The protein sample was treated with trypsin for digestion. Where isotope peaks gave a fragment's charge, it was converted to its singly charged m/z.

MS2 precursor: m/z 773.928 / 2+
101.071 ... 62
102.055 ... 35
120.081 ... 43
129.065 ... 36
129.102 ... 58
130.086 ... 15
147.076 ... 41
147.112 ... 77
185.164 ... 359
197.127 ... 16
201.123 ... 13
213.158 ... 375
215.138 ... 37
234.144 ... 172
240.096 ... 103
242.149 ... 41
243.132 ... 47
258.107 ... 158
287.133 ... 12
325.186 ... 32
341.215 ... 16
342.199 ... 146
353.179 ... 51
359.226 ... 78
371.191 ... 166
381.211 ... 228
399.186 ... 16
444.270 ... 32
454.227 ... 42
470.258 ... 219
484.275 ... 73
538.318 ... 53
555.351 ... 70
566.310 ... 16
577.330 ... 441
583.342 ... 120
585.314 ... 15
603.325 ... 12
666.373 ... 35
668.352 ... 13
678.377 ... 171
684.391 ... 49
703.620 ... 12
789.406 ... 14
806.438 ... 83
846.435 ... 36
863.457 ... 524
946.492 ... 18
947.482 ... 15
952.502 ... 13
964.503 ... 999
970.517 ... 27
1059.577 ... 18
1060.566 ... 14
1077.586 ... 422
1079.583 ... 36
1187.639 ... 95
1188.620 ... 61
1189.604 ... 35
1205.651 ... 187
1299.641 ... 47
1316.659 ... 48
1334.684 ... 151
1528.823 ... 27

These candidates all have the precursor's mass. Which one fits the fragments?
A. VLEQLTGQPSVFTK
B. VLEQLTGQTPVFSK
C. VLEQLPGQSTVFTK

Candidate B: VLEQLTGQTPVFSK. The number of matched b and y ions is 14 for A, 18 for B and 11 for C.

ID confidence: almost certain
Ion assignments:
  964.503 y9
  863.457 y8
  577.330 y5
  1077.586 y10
  213.158 b2
  185.164 a2
  381.211 y3
  470.258 b4
  1205.651 y11
  234.144 y2
  678.377 y6
  371.191 internal-LEQ
  258.107 internal-EQ
  1334.684 y12
  342.199 b3
  583.342 b5
  240.096 internal-EQ-H2O
  1187.639 y11-H2O
  806.438 y7
  147.112 y1
  484.275 internal-LEQL
  555.351 a5
  101.071 immonium Q
  1188.620 y11-NH3
  129.102 y1-H2O
  353.179 internal-LEQ-H2O
  684.391 b6
  243.132 internal-LE
  120.081 immonium F
  242.149 internal-QL
  215.138 internal-LT
  846.435 y8-NH3
  102.055 immonium E
  666.373 b6-H2O
  970.517 b9
  1059.577 y10-H2O
  946.492 y9-H2O
  197.127 internal-PV
  566.310 b5-NH3
  947.482 y9-NH3
  130.086 y1-NH3
  1060.566 y10-NH3
  789.406 y7-NH3
  952.502 b9-H2O
  287.133 internal-TGQ
  603.325 y11^2